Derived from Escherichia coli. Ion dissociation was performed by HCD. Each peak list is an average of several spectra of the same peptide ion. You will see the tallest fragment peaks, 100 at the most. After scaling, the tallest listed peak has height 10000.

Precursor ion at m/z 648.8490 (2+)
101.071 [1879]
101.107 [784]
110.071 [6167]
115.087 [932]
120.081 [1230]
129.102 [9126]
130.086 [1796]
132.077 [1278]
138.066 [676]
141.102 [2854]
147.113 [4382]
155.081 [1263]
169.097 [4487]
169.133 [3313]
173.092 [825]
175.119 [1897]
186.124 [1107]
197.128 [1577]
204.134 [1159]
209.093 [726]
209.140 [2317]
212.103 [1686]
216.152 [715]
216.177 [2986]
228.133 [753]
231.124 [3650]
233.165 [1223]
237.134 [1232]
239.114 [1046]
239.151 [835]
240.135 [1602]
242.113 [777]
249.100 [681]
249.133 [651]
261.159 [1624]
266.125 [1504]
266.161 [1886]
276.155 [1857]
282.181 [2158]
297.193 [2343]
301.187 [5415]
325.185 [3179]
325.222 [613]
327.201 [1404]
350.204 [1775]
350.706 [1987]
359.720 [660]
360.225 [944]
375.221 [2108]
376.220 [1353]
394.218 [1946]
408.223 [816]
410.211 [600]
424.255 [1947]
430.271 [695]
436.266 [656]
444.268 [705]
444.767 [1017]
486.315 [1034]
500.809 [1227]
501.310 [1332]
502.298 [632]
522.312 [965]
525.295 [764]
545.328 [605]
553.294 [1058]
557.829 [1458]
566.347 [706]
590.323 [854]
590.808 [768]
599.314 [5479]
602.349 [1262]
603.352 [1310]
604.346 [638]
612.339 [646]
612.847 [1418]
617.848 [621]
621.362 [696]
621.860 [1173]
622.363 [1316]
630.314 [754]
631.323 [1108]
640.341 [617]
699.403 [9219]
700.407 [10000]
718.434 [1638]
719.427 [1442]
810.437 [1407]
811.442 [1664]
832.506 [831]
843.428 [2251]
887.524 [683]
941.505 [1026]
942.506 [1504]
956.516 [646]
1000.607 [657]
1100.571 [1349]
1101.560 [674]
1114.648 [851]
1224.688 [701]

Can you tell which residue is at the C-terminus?
Lysine [K].

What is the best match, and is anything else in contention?
VPGSIGQNQT(me)PGK
Estimated confidence: 0.99
Alternative assignments: nothing close

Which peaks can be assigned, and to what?
101.071,imm(Q)
101.107,imm(K)
129.102,y1-H2O
130.086,y1-NH3
147.113,y1
169.133,a2
186.124,y2-H2O
197.128,b2
204.134,y2
301.187,y3
599.314,y12^2+
640.341,precursor-NH3^2+
843.428,y8
956.516,y9
1100.571,y11
1101.560,y11 iso1

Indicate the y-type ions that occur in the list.
y1, y2, y3, y8, y9, y11 and y12.